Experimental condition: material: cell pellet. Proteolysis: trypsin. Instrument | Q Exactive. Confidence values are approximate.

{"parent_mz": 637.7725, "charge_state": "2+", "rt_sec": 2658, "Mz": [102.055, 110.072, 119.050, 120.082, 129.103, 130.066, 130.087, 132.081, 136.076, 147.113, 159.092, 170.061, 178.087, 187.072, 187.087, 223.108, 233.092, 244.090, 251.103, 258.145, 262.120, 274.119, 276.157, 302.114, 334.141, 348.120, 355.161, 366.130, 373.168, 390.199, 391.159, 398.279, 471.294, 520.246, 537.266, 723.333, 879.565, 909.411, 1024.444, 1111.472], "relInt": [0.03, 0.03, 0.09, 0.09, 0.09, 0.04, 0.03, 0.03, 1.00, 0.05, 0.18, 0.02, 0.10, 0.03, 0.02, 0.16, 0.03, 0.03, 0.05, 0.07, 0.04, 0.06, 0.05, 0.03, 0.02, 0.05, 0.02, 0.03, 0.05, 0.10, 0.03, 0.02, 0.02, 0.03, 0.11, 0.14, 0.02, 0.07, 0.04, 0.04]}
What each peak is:
- y1+ +K, 147.113
- y2+ +E, 276.157
- y3+ +N, 390.199
- y4+ +F, 537.266
- y6+ +GE, 723.333
- y7+ +W, 909.411
- y8+ +D, 1024.444
- y9+ +S, 1111.472
- b2+ +YS, 251.103
- b3+ +D, 366.130
- y1-H2O+, 129.103
- y1-NH3+, 130.087
- y2-H2O+, 258.145
- y3-NH3+, 373.168
- y4-NH3+, 520.246
- b2-H2O+, 233.092
- b3-H2O+, 348.120
- a2+, 223.108
- int(GE), 187.072
- int(FN), 262.120
- int(DW-CO), 274.119
- int(DW), 302.114
- int(GEF), 334.141
- int(EFN), 391.159
- Imm-E, 102.055
- Imm-F, 120.082
- Imm-Y, 136.076
- Imm-W, 159.092
Match: YSDWGEFNEK (0.99)
Share of listed intensity explained: 86% | Bonds covered: 8 of 9 | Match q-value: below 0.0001 | Neutral mass: 1273.530 Da | Order taken from the database: G5-E6